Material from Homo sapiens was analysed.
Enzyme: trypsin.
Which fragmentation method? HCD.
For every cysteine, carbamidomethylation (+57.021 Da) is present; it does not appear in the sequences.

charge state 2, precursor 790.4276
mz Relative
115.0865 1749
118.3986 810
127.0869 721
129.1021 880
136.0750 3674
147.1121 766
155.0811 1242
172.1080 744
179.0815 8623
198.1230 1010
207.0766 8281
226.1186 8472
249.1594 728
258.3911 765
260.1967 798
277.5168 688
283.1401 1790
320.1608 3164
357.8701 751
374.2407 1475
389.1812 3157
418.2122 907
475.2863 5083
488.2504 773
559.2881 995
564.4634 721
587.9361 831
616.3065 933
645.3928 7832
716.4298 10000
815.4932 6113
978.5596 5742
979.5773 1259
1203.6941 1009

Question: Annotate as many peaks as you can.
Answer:
147.1121 y1 +K
260.1967 y2 +L
374.2407 y3 +N
475.2863 y4 +T
645.3928 y6 +GI
716.4298 y7 +A
815.4932 y8 +V
978.5596 y9 +Y
207.0766 b1 +(carb)-Y
320.1608 b2 +L
129.1021 y1-18
179.0815 a1
127.0869 internal GP-28
155.0811 internal GP
198.1230 internal PQ-28
226.1186 internal PQ
283.1401 internal GPQ
389.1812 internal PQY
488.2504 internal PQYV
559.2881 internal PQYVA
616.3065 internal PQYVAG
136.0750 immonium Y

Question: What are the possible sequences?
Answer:
1. (carb)-YLGPQYVAGITNLK - 0.99

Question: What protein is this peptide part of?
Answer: Lactotransferrin (LTF, P02788), residues 681 to 694.

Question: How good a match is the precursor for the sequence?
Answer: Theoretical m/z = 790.4276, thus error = 0.0 ppm.

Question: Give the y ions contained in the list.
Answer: y1, y2, y3, y4, y6, y7, y8 and y9.

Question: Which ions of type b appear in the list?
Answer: b1 and b2.